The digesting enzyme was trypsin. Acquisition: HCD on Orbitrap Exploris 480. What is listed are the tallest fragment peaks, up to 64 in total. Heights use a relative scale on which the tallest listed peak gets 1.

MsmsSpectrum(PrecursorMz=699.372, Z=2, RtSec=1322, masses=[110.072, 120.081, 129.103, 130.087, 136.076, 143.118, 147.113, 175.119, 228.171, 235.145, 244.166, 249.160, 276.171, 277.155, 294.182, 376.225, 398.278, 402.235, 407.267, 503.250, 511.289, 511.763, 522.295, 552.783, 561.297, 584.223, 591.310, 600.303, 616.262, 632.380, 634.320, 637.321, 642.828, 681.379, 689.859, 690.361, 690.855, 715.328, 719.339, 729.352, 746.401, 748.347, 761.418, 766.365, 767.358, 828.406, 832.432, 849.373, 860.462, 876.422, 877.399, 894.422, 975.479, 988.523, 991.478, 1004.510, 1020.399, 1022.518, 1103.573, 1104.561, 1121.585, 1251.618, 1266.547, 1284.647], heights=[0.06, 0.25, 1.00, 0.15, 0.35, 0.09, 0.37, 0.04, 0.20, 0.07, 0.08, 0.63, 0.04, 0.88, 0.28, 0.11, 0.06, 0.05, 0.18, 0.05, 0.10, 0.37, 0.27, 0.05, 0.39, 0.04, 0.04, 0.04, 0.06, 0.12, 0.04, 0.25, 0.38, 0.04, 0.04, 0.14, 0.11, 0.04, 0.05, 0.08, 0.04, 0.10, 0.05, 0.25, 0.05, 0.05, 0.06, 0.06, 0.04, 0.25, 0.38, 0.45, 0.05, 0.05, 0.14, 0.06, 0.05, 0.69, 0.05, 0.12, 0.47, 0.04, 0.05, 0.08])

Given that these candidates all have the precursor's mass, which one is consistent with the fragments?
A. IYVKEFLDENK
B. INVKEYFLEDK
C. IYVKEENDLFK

Select C (IYVKEENDLFK).

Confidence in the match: near certain
Explained peaks: 147.113 y_1 +K | 294.182 y_2 +F | 407.267 y_3 +L | 522.295 y_4 +D | 894.422 y_7 +EEN | 1022.518 y_8 +K | 511.763 y_8++ | 1121.585 y_9 +V | 561.297 y_9++ | 1284.647 y_10 +Y | 642.828 y_10++ | 277.155 b_2 +IY | 376.225 b_3 +V | 991.478 b_8 | 1104.561 b_9 +L | 552.783 b_9++ | 1251.618 b_10 +F | 129.103 y_1-H2O | 130.087 y_1-NH3 | 276.171 y_2-H2O | 748.347 y_6-NH3 | 877.399 y_7-NH3 | 1004.510 y_8-H2O | 503.250 y_8-NH3++ | 1103.573 y_9-H2O | 634.320 y_10-NH3++ | 249.160 a_2 | 690.361 parent-H2O++ | 690.855 parent-NH3++ | 228.171 int. VK | 120.081 Imm-F | 136.076 Imm-Y